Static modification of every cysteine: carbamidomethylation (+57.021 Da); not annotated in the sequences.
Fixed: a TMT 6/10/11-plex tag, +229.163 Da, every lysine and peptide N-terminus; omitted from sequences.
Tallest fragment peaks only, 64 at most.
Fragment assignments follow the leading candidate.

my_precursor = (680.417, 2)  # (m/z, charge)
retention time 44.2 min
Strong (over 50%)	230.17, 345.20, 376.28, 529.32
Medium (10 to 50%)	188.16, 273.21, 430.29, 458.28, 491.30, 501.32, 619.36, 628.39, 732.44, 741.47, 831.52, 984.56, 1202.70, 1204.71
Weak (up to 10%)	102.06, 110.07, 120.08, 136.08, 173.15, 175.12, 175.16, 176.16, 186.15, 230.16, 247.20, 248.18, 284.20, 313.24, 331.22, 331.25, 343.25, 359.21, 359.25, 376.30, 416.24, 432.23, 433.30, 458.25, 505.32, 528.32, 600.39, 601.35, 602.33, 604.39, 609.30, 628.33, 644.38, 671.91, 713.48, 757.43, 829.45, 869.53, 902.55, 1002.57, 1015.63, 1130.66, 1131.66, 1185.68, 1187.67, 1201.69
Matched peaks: y1 +K 376.28, y2 +D 491.30, y3 +Q 619.36, y4 +L 732.44, y5 +V 831.52, y6 +A 902.55, y7 +L 1015.63, b1 +D 345.20, b2 +L 458.28, b3 +A 529.32, b4 +V 628.39, b5 +L 741.47, b6 +Q 869.53, b7 +D 984.56, y1-NH3 359.25, y3-H2O 601.35, y3-NH3 602.33, a2 430.29, a3 501.32, a4 600.39, a5 713.48, parent-NH3++ 671.91, internal-LAV 284.20, cleaved tag 230.17
Leading candidate: DLAVLQDK [very strong]
Modified residues: only the fixed ones
Molecular formula: C55[13C]8H108N12[15N]2O18
Calculated mass: 1358.8175 Da
Matched intensity: 79%
Cleavages seen: 7 of 7
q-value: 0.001
Source protein: Disabled homolog 2-interacting protein (Dab2ip, Q3UHC7)
Precursor neutral mass: 1358.819 Da
Residues whose order the peaks leave open: none

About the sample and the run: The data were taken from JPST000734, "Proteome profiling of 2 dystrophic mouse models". The biological source of the sample is Mus musculus. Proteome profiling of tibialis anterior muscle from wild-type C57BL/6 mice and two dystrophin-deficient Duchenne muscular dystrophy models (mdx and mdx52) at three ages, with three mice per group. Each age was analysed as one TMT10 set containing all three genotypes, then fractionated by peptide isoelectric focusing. Sample details: strain: C57BL/6 background; material: tibialis anterior muscle; health: mixed: healthy and Duchenne muscular dystrophy models; time: 80 weeks of age; multiplexed genotypes: wild type, mdx, mdx52 (3 mice each); fraction: IEF fraction 26. The digestion used trypsin. Measured on Q Exactive (HCD).